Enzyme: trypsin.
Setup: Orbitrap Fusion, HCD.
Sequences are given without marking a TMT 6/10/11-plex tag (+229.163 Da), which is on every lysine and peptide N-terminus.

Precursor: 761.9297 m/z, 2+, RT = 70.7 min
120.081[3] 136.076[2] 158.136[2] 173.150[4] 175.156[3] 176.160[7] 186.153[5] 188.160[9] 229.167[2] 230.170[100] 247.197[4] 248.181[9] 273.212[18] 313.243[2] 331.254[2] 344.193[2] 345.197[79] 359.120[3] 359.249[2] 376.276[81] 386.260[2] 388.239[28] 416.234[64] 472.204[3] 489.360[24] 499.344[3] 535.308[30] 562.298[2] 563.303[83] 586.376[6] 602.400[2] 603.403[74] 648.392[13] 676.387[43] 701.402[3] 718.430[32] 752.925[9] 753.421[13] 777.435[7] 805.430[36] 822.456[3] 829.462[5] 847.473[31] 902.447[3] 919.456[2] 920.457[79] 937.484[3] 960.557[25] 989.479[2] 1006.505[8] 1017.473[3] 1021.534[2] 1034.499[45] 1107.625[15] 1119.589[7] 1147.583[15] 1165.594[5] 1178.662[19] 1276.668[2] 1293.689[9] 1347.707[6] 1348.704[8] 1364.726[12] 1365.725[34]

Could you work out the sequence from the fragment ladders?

The precursor ion at m/z 761.9297 carries charge 2+, so its neutral mass is 1521.845 Da.

y ions, from the C-terminus, starting at water plus a proton (19.018):
y1 376.276: +357.258 = K(+229.16)
y2 489.360: +113.084 = L/I
y3 603.403: +114.043 = N
y4 718.430: +115.027 = D
y5 847.473: +129.043 = E
y6 960.557: +113.084 = L/I
y7 1107.625: +147.068 = F
y8 1178.662: +71.037 = A
The whole peptide (MH+) lies 344.19 above the last y ion, matching D with the terminal +229.16

b series | from N-terminus | start H+ (1.007):
b1 345.197: +344.190 = D with the terminal +229.16
b2 416.234: +71.037 = A
b3 563.303: +147.069 = F
b4 676.387: +113.084 = L/I
b5 805.430: +129.043 = E
b6 920.457: +115.027 = D
b7 1034.499: +114.042 = N
b8 1147.583: +113.084 = L/I
From: last b ion; to: whole peptide (MH+ - H2O); difference: 357.26 = K(+229.16)

It matches DAFLEDNIK, which is 1521.844 Da by calculation. The ladders do not distinguish L from I.

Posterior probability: 99%
Fragment matches:
120.081: F immonium
230.170: intact tag
345.197: b_1+
359.120: int EDN
359.249: y_1-NH3+
376.276: y_1+
388.239: a_2+
416.234: b_2+
472.204: int LEDN
489.360: y_2+
535.308: a_3+
563.303: b_3+
586.376: y_3-NH3+
603.403: y_3+
648.392: a_4+
676.387: b_4+
701.402: y_4-NH3+
718.430: y_4+
752.925: precursor-H2O++
753.421: precursor-NH3++
777.435: a_5+
805.430: b_5+
829.462: y_5-H2O+
847.473: y_5+
902.447: b_6-H2O+
920.457: b_6+
960.557: y_6+
1006.505: a_7+
1017.473: b_7-NH3+
1034.499: b_7+
1107.625: y_7+
1119.589: a_8+
1147.583: b_8+
1178.662: y_8+